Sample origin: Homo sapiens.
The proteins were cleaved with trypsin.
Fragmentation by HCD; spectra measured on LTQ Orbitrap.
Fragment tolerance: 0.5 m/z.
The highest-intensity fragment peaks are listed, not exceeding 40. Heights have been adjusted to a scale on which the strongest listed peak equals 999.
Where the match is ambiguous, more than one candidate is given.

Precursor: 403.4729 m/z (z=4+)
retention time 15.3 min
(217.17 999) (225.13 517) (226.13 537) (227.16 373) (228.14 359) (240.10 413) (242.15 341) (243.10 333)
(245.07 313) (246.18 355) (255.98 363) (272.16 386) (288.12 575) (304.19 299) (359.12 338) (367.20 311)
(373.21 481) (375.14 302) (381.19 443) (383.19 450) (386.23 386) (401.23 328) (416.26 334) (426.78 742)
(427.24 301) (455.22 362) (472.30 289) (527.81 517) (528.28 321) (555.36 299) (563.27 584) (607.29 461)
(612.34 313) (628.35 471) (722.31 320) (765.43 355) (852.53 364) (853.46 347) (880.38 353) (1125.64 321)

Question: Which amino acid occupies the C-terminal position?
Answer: K, that is, lysine.

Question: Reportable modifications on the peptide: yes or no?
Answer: No, none to report.

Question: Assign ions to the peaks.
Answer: 426.78 is y7²⁺; 563.27 is y10²⁺; 527.81 is y9²⁺; 373.21 is b3; 628.35 is y5; 852.53 is y7; 765.43 is y6; 246.18 is y2; 242.15 is b2; 1125.64 is y10; 375.14 is y3; 472.30 is y4

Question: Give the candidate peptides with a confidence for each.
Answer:
- IKMIASDSHRPEVK (confident, 99%)